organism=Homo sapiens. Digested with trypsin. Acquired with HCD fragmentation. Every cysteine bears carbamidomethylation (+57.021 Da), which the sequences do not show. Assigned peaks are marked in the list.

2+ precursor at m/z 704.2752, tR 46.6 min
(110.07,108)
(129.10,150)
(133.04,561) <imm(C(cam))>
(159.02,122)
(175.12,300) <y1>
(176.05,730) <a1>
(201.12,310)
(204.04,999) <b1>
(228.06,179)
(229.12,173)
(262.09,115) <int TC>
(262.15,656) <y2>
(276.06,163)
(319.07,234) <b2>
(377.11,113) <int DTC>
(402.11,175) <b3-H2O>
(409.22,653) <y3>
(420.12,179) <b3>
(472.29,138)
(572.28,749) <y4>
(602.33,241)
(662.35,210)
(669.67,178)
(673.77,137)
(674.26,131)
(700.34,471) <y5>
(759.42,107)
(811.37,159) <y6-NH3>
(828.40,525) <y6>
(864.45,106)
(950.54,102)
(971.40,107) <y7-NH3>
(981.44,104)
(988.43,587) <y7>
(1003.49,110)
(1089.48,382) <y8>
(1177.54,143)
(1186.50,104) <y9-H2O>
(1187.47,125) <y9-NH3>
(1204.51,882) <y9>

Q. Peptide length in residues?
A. Length: 10 residues.

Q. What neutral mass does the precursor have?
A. 1406.536 Da, found by subtracting 1.00728 from the m/z and multiplying the difference by 2.

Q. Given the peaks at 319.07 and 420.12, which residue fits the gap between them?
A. Observed 101.05, residue mass 101.05, matched to threonine (T).

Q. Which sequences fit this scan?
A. [Carbamyl]-CDTCQQYFSR (99%)

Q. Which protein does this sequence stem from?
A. Zinc finger protein 281 (ZNF281, Q9Y2X9), residues 347 to 356.